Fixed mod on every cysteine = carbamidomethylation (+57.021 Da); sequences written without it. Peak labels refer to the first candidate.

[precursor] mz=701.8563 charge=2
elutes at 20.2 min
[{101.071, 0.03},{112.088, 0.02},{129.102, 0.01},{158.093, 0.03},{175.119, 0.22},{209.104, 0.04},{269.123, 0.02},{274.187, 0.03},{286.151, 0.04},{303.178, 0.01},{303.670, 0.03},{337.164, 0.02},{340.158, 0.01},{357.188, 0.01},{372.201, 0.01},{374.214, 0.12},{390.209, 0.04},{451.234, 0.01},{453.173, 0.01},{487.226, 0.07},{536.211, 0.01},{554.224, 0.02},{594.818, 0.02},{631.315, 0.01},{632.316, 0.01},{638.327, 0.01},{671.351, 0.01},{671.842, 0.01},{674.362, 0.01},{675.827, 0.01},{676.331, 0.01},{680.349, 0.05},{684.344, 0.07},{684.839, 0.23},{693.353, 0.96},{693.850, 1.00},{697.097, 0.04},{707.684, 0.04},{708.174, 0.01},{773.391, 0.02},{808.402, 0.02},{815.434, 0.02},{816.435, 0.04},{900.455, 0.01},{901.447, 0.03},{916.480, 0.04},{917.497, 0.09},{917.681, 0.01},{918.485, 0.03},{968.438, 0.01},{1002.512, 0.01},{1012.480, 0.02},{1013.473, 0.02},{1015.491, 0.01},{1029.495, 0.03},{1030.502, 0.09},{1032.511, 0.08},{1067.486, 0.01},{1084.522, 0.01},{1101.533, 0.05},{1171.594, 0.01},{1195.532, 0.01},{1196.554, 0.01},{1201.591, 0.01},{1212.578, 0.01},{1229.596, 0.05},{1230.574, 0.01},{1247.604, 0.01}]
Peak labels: 175.119: y1, 303.178: y2, 374.214: y3, 631.315: y5, 815.434: y7, 916.480: y8, 372.201: b3, 487.226: b4, 900.455: b8, 1029.495: b9, 158.093: y1-NH3, 286.151: y2-NH3, 357.188: y3-NH3, 1012.480: b9-NH3, 101.071: a1, 112.088: imm(R-NH3)
Suggested sequence: QSRDTIAQEAQR
Confidence: very strong, 99%
PTMs: none; Elemental formula: C55H95N21O22; Monoisotopic mass: 1401.6961 Da; Share of listed intensity explained: 17%; Bond coverage: 8 of 11; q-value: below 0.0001; Neutral mass: 1401.698 Da; Order not fixed by the main ion series: Q1-R3, I6-A7

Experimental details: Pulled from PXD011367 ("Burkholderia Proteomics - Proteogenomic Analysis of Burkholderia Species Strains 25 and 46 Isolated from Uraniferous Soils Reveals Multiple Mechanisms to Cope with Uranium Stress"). Sample species: Burkholderia sp. H5.7(2011). Sample conditions: strain: SRS-46; genome: SAMN08567954; material: cells; treatment: untreated (no uranium); dose: 0 µM uranium; time: 1 day; medium: 4 M medium with 0.04% yeast extract. The protease here was trypsin. The mass spectrometer was Q Exactive.